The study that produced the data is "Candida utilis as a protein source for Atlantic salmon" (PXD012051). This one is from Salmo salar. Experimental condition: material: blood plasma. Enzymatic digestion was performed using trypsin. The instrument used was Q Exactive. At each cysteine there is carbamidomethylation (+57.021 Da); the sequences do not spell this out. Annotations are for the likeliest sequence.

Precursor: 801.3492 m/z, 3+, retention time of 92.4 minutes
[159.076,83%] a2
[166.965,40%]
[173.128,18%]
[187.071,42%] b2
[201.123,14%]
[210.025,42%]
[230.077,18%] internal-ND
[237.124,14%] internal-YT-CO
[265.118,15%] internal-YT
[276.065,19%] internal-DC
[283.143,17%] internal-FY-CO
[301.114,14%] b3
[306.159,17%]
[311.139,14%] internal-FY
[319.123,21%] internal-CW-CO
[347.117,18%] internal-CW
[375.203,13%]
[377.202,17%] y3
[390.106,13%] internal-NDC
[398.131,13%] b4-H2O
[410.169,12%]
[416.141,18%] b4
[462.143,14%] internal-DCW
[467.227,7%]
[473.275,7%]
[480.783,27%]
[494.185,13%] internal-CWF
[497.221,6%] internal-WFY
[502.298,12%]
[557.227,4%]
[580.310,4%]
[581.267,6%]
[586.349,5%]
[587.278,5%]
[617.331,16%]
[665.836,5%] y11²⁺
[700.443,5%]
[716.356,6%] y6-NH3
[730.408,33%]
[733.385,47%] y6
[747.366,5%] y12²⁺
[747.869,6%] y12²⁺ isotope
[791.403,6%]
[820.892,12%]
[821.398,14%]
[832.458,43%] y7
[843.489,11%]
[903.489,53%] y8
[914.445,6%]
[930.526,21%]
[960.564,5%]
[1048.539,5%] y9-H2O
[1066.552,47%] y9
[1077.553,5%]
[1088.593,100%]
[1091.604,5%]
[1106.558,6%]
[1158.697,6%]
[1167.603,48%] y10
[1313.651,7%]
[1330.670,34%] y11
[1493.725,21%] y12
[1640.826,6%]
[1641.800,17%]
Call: DANDCWFYYTYAVNNKTEK
Match probability: 99%
Next best: none
Modifications: only the fixed ones
Calculated monoisotopic mass: 2401.0321 Da
Precursor mass error: -2.6 ppm
Explained intensity: 57%
Cleavages seen: 11 of 18
Measured neutral mass: 2401.026 Da
Order not fixed by the main ion series: D1-A2, C5-F7, N14-K16, T17-K19